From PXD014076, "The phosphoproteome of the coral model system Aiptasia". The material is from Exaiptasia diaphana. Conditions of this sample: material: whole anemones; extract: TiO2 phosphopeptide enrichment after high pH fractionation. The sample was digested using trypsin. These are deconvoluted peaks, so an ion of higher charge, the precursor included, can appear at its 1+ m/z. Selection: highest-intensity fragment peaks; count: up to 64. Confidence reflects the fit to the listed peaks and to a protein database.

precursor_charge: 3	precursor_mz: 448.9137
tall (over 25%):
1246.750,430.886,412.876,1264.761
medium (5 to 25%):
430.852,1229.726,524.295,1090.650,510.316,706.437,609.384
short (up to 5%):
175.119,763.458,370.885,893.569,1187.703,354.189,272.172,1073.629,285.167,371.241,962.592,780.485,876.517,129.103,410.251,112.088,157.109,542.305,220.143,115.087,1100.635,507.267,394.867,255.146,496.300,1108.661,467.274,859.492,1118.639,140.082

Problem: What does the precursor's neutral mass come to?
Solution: Applying (m/z − 1.00728) × 3 yields 1343.719 Da.

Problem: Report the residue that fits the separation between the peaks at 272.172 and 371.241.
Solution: Gap 99.069: valine (V), residue mass 99.068.

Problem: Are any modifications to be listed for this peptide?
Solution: Yes, the peptide carries phosphorylation on S3.

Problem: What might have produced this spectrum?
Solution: RQS(+79.97)LGPVRVPR (99%)

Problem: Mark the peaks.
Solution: 175.119 y1, 272.172 y2, 371.241 y3, 780.485 y7, 893.569 y8, 285.167 b2, 157.109 y1-H2O, 255.146 y2-NH3, 510.316 y4-NH3, 609.384 y5-NH3, 706.437 y6-NH3, 763.458 y7-NH3, 962.592 y9-H3PO4, 1090.650 y10-H3PO4, 354.189 b3-H3PO4, 467.274 b4-H3PO4, 524.295 b5-H3PO4, 876.517 b8-H3PO4, 112.088 imm(R-NH3)

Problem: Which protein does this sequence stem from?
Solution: Centrosomal protein of 128 kDa-like (A0A913X5R8), residues 495 to 505.

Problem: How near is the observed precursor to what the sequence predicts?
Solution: Error +0.4 ppm vs. calculated m/z 448.9135.